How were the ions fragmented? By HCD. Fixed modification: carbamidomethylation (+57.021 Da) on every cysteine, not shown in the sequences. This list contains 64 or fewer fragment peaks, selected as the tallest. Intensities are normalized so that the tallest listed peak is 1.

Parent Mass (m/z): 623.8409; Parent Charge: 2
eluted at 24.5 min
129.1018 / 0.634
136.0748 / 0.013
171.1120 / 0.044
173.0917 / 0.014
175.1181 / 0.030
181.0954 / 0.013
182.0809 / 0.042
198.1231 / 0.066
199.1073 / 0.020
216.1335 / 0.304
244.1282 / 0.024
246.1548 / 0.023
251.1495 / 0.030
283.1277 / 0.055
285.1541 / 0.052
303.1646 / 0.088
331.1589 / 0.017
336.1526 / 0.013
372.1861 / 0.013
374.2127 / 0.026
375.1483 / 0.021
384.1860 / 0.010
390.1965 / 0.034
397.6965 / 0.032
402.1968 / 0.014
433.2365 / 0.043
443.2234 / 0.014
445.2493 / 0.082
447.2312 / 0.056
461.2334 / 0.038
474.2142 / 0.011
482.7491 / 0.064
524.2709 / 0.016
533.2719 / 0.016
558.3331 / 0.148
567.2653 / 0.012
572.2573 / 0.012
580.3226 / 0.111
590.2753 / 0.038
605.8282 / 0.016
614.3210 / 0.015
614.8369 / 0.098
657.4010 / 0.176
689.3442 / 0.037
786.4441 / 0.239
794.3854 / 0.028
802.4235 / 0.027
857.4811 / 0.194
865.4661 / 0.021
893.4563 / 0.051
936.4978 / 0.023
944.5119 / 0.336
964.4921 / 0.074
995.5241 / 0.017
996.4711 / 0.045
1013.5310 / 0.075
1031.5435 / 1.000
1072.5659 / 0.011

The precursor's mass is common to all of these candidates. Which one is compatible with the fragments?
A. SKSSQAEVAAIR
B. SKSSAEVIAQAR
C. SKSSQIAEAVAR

Choice B (SKSSAEVIAQAR).

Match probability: 0.99
Assignments: {"175.1181": "y1+", "198.1231": "b2-H2O+", "199.1073": "b2-NH3+", "216.1335": "b2+", "246.1548": "y2+", "285.1541": "b3-H2O+", "303.1646": "b3+", "372.1861": "b4-H2O+", "374.2127": "y3+", "375.1483": "internal SSAE", "390.1965": "b4+", "433.2365": "a5+", "443.2234": "b5-H2O+", "445.2493": "y4+", "461.2334": "b5+", "558.3331": "y5+", "580.3226": "y11++", "590.2753": "b6+", "614.8369": "parent-H2O++", "657.4010": "y6+", "689.3442": "b7+", "786.4441": "y7+", "802.4235": "b8+", "857.4811": "y8+", "944.5119": "y9+", "1013.5310": "y10-H2O+", "1031.5435": "y10+", "1072.5659": "b11+"}